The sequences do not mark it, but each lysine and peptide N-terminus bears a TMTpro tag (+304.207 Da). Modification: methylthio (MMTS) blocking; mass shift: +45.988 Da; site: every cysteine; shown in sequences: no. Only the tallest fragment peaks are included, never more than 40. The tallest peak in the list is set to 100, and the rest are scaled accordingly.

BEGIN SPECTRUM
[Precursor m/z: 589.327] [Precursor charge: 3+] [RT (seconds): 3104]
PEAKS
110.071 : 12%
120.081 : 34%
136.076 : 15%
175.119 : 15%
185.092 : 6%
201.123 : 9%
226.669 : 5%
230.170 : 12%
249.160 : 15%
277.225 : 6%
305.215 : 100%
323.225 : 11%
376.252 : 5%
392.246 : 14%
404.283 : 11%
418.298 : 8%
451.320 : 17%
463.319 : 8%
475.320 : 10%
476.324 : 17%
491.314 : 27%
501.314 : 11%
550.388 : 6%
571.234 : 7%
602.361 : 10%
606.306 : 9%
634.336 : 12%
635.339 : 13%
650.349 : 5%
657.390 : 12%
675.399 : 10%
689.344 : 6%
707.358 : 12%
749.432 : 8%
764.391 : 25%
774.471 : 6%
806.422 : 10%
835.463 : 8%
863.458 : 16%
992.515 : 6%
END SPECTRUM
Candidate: SVPSVDQFTGVGIR
Match confidence: confident
PTMs: only the fixed ones
Share of listed intensity explained: 48%
Backbone bonds with an ion: 8 of 13
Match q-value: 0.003
Protein match: Structural maintenance of chromosomes protein 3 (SMC3, Q9UQE7)
Cleavage: one end was not made by the enzyme
Stretches of unproven order: P3-S4, D6-Q7, G10-I13
Explained peaks:
120.081: imm. F
175.119: y(1)
305.215: tag ion
392.246: b(1)
463.319: a(2)
491.314: b(2)
501.314: y(5)
602.361: y(6)
657.390: b(4)-H2O
675.399: b(4)
749.432: y(7)
774.471: b(5)
992.515: y(9)

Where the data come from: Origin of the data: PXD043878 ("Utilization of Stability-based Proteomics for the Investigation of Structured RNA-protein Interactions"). The sample under study is from Homo sapiens. The peptides result from digestion with trypsin. Instrument used: Orbitrap Exploris 480. Fragmentation used: HCD.